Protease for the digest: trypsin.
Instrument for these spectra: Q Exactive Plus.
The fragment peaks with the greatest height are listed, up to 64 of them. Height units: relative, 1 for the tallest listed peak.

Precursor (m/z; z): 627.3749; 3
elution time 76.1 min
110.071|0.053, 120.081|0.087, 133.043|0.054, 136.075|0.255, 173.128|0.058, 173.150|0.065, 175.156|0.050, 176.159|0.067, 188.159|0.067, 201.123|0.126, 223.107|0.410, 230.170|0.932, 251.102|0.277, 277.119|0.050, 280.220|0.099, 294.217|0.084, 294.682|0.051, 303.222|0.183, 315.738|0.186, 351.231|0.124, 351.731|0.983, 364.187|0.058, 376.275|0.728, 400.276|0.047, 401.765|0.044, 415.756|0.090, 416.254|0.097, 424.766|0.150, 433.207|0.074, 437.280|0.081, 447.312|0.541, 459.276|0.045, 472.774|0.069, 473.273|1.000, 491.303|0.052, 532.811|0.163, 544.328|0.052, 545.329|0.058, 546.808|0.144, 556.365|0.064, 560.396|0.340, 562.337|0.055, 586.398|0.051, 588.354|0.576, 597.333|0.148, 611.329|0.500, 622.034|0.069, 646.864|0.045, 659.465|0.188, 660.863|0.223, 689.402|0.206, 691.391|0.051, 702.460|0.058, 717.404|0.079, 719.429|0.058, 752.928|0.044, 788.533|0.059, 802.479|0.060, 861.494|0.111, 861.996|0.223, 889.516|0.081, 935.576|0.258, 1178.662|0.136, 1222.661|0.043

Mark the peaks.
473.273: b4 2+; 351.731: b2 2+; 230.170: tag ion; 376.275: y1; 447.312: y2; 611.329: b6 2+; 560.396: y3; 935.576: y6; 660.863: b7 2+; 659.465: y4; 546.808: b5 2+; 1178.662: y8; 416.254: b3 2+; 120.081: immonium F; 294.217: b1 2+; 717.404: b8 2+; 702.460: b2; 277.119: int FE; 752.928: b9 2+

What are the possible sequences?
[+229.1629]-K[+229.1629]N[+0.9840]ENFEVIAK[+229.1629] (99%)